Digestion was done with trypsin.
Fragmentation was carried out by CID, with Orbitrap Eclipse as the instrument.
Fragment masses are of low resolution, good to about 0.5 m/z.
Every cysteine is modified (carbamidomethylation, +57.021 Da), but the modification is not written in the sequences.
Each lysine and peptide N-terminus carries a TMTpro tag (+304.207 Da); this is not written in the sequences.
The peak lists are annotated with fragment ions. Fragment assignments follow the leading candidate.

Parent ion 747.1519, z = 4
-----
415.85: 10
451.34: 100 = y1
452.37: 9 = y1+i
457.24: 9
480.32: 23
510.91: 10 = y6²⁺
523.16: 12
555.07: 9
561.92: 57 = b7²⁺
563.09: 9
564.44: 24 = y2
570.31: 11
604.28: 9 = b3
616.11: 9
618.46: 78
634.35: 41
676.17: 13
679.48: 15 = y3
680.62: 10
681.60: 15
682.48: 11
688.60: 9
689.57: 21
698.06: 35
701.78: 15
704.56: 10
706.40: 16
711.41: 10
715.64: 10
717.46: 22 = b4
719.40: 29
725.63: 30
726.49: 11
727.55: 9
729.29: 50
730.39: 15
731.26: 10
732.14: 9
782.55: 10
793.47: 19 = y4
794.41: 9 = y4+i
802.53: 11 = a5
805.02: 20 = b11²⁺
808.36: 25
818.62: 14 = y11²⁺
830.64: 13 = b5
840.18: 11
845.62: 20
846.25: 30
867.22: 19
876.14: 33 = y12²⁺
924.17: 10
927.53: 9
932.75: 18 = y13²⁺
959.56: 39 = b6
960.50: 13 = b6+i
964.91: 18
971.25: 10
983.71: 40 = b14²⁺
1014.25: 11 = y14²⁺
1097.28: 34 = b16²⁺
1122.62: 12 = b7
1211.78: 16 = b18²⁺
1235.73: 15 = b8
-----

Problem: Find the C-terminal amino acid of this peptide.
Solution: K (lysine).

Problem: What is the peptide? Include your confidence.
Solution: ALDLLEYIDEEEDININDLK, 99%

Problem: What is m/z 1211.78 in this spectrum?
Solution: The ion observed at m/z 1211.78 is b18²⁺. It represents the first 18 residues (ALDLLEYIDEEEDININD), charge 2+.